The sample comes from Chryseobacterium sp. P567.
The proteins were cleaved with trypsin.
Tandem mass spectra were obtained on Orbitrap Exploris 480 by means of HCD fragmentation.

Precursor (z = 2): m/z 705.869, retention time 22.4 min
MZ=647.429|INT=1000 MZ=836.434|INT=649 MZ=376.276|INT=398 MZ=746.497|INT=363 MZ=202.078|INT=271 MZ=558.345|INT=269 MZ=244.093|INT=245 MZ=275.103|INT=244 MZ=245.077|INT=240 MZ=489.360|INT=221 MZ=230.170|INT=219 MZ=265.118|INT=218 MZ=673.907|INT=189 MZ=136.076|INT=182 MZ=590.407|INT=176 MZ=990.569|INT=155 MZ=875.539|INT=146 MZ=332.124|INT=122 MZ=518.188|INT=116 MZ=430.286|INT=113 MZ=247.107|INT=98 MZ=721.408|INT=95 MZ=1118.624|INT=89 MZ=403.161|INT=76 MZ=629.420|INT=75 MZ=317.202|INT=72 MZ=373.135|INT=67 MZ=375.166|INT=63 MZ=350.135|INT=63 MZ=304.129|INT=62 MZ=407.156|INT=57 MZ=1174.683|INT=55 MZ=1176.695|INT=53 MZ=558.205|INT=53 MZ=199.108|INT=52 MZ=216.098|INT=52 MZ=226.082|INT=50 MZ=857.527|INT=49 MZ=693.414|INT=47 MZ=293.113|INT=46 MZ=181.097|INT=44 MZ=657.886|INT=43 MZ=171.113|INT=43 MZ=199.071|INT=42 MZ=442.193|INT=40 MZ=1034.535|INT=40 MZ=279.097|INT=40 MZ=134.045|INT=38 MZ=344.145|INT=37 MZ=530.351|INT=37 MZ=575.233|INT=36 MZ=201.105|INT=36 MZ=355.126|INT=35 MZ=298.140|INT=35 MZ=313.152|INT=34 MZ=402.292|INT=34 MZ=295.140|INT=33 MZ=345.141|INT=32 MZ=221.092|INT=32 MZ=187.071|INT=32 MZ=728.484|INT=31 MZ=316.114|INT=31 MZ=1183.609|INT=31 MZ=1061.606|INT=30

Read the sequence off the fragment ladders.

The 2+ precursor at m/z 705.869 corresponds to a neutral mass of 1409.723 Da.

Stepping through the y ions from the C-terminus, beginning from water plus a proton (19.018):
y1 376.276: +357.258 = K(+229.16)
y2 489.360: +113.084 = L/I
y3 590.407: +101.047 = T
y4 647.429: +57.022 = G
y5 746.497: +99.068 = V
y6 875.539: +129.042 = E
y7 990.569: +115.030 = D
y8 1061.606: +71.037 = A
y9 1118.624: +57.018 = G
Subtract the last y ion from the whole peptide (MH+): 292.11 = maybe E + Y; order not shown

b series, read from the N-terminus, beginning at a proton (1.007):
b2 293.113: +292.106 = maybe E + Y; order not shown
b3 350.135: +57.022 = G

What the steps support is [292.106 Da]GADEVGTLK(+229.16); they leave the rest open. Each L may be isoleucine.

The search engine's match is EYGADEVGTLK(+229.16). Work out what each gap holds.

EY weighs 292.106, for the gap of 292.106.
Peptide mass: 1409.724 Da (calculated).

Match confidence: firm
Assigned peaks: immonium Y at 136.076, AD internal at 187.071, YG internal at 221.092, whole tag at 230.170, GAD internal at 244.093, DE internal at 245.077, a2 at 265.118, b2-H2O at 275.103, b2 at 293.113, ADE internal at 316.114, b3-H2O at 332.124, DEV internal at 344.145, b3 at 350.135, GADE internal at 373.135, y1 at 376.276, b4-H2O at 403.161, YGAD internal at 407.156, y2 at 489.360, b5-H2O at 518.188, y3 at 590.407, y4-H2O at 629.420, y4 at 647.429, y5-H2O at 728.484, y5 at 746.497, y6-H2O at 857.527, y6 at 875.539, y7 at 990.569, y8 at 1061.606, y9 at 1118.624